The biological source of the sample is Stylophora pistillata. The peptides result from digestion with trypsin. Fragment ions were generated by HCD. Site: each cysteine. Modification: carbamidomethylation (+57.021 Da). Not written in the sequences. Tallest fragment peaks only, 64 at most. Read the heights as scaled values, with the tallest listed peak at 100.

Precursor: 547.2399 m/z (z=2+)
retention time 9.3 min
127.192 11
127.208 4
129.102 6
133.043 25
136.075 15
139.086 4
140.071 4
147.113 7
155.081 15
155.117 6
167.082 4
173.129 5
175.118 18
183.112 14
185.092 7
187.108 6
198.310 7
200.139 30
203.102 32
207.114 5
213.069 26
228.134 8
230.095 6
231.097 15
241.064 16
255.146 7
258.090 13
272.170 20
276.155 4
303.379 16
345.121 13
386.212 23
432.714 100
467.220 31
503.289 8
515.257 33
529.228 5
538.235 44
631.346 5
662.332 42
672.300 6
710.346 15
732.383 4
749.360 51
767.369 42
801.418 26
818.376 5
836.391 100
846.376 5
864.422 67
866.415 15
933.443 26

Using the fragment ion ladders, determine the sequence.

The neutral mass is 1092.465 Da for the 2+ precursor at m/z 547.2399.

From a start of water plus a proton (19.018), the y ions read from the C-terminal end:
y1 175.118: +156.100 = R
y2 272.170: +97.052 = P
y3 386.212: +114.042 = N
y4 515.257: +129.045 = E
y5 662.332: +147.075 = F
y6 749.360: +87.028 = S
y7 836.391: +87.031 = S
y8 933.443: +97.052 = P
From the last y ion up to MH+: 160.03 = C(+57.02)

We read the b series from the N-terminus, starting from a proton (1.007):
b2 258.090: +257.083 = possibly C(+57.02) + P, or E + Q
b3 345.121: +87.031 = S

The match is CPSSFENPR (calculated mass 1092.466 Da).

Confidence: firm
Assignments: 133.043 (a1), 167.082 (internal PS-H2O), 175.118 (y1), 185.092 (internal PS), 230.095 (a2), 255.146 (y2-NH3), 258.090 (b2), 272.170 (y2), 345.121 (b3), 386.212 (y3), 467.220 (y8++), 515.257 (y4), 538.235 (parent-H2O++), 662.332 (y5), 749.360 (y6), 818.376 (y7-H2O), 836.391 (y7), 933.443 (y8)